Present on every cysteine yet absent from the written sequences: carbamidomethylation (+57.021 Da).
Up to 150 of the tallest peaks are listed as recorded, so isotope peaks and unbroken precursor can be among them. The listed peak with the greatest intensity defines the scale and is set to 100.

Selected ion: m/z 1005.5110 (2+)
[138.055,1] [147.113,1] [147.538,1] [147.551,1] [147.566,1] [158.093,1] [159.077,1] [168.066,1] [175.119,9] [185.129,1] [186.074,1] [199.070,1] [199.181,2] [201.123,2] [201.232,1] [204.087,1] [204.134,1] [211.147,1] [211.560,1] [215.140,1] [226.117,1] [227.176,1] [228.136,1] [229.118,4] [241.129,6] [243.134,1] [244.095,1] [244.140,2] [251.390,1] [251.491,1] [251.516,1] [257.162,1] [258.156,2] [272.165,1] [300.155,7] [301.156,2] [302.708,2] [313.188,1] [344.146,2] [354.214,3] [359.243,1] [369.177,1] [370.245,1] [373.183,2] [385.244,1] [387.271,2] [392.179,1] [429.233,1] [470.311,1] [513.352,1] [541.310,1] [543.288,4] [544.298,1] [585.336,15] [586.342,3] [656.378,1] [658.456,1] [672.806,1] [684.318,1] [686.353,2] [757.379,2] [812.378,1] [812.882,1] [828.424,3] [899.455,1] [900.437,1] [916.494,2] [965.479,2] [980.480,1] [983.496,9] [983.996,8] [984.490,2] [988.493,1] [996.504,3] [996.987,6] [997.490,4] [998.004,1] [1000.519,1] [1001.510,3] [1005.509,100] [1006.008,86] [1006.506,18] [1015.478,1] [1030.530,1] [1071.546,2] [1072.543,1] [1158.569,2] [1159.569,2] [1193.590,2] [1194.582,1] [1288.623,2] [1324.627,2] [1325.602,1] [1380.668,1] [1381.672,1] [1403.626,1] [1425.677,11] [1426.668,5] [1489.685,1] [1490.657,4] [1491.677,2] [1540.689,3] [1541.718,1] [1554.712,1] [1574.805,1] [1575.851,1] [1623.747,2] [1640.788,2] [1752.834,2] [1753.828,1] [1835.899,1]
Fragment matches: y1 175.119 | y3 387.271 | y8 916.494 | y9 1030.530 | y10 1193.590 | y11 1324.627 | y12 1425.677 | y13 1540.689 | y15 1752.834 | b2 258.156 | b4 470.311 | b5 585.336 | b8 980.480 | b12 1380.668 | b14 1623.747 | b14²⁺ 812.378 | b16 1835.899 | y1-NH3 158.093 | y2-NH3 257.162 | y3-NH3 370.245 | y7-NH3 828.424 | y8-NH3 899.455 | b2-NH3 241.129 | b3-NH3 354.214 | prec-H2O²⁺ 996.504 | prec-NH3²⁺ 996.987 | prec²⁺ 1005.509 | int. EL-CO 215.140 | int. EL 243.134 | int. NE 244.095 | int. IVDT 429.233 | b5 isotope 586.342 | b14²⁺ isotope 812.882 | prec-NH3²⁺ isotope 997.490 | prec²⁺ isotope 1006.008 | prec²⁺ 2nd isotope 1006.506 | b12 isotope 1381.672 | y15 isotope 1753.828
Peptide call: TRIVDTMYNATNNELVR (confident)
Elemental formula: C84H140N26O29S
Theoretical neutral mass: 2009.0000 Da
Cleavages seen: 10 of 16
Species: Caenorhabditis elegans
Precursor neutral mass: 2009.007 Da
Order taken from the database: T1-R2, I3-V4, A10-N12, N13-E14, L15-V16

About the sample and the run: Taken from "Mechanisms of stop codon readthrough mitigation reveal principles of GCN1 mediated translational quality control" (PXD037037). Species in the dataset: Caenorhabditis elegans and Homo sapiens. The peptides come from proteins digested with trypsin. These are HCD spectra acquired on Q Exactive HF.